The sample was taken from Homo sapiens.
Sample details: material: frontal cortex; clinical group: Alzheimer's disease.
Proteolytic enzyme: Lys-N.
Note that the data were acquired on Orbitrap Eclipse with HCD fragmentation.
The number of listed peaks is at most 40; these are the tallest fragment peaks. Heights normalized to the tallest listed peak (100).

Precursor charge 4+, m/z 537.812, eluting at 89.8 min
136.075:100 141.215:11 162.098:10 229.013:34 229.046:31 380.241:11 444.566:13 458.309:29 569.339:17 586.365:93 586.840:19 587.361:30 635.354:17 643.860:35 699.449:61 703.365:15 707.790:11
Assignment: KDVRFIVLSNNYLQIRGI
Assignment confidence: high
Formula: C98H162N28O26; Explained intensity: 69%; Cleavages seen: 5 of 17; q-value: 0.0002; From protein: Neural cell adhesion molecule 1 (NCAM1, P13591); Residues: 162-179; Taxon: Homo sapiens; Order not fixed by the main ion series: K1-N10, I15-I18
Fragment ions:
- Y immonium, 136.075
- y4, 458.309
- y5-NH3, 569.339
- y5, 586.365
- b10++, 586.840
- b11-NH3++, 635.354
- b11++, 643.860
- y6, 699.449